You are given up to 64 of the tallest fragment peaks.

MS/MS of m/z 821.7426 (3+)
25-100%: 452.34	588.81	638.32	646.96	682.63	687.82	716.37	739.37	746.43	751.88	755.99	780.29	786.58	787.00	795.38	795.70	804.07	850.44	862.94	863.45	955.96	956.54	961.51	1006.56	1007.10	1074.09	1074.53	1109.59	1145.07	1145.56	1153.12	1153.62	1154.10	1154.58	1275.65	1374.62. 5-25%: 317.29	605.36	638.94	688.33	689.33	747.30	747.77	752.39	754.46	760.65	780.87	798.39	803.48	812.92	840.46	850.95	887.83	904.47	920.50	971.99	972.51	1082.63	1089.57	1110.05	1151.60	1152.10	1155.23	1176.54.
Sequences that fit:
#1 (tmtpro)-SDEYDYVVVGAGSAGC(cam)VLAAR 0.90
Modified residues: a TMTpro tag on the N-terminus and carbamidomethylation on C16 | Monoisotopic mass: 2462.2072 Da | Precursor mass error: -0.5 ppm | Intensity explained: 33% | Cleavages seen: 11 of 20 | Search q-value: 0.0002 | Protein: Choline dehydrogenase (KY5_7983c, A0A291QMQ5) | Residues: 2-22 | Species: Streptomyces formicae | Observed mass: 2462.206 Da
Ion assignments: 746.43 = y7, 751.88 = b11^2+, 1109.59 = b19^2+, 1074.09 = b18^2+, 716.37 = b10^2+, 780.29 = b12^2+, 850.44 = b14-H2O^2+, 1374.62 = b9, 961.51 = y10, 1275.65 = b8, 1145.07 = b20^2+, 1176.54 = b7, 1089.57 = y12, 317.29 = y3, 904.47 = y9, 689.33 = y6, 887.83 = b15^2+, 747.30 = y7 iso1

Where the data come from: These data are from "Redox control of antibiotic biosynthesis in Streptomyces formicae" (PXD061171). Organism: Streptomyces formicae. Sample details: material: whole-cell biomass; medium: SFM agar; time: 5 days growth. Digested with trypsin. Spectra from Orbitrap Eclipse, fragmentation method CID. The fragment scans are low resolution (about ±0.5 m/z).